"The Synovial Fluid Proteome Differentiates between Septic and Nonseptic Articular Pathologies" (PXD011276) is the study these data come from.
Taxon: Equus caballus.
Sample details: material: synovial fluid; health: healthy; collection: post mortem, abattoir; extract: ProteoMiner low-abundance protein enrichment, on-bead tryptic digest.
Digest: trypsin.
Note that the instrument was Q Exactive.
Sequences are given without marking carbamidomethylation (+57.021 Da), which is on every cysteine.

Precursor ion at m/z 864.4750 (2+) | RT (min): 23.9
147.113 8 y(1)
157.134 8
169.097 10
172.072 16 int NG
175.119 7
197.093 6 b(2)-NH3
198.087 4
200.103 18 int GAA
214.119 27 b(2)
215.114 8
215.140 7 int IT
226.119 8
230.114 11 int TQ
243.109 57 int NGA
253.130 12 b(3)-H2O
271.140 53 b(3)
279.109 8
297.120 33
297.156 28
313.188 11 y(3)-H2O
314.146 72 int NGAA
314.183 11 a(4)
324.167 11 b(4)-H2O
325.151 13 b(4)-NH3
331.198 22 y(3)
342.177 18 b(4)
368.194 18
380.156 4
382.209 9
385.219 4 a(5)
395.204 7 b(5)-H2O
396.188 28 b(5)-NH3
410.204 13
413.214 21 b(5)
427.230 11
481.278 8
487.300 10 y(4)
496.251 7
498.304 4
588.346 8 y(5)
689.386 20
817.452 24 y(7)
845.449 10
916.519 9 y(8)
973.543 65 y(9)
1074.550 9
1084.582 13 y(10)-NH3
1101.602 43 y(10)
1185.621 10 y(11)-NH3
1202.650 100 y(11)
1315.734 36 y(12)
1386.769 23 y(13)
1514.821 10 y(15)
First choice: VNGAAITQGVQTTRPSK
Confidence in the match: secure
Next best: none
Modified residues: none
Calculated mass: 1726.9326 Da
Bond coverage: 13 of 16
From protein: Immmunoglobulin lambda light chain variable region (IGL, A0A0A1E487)
Protein positions: 175-191
Observed mass: 1726.935 Da
Order not shown by the fragments: V1-N2, Q11-T12, P15-S16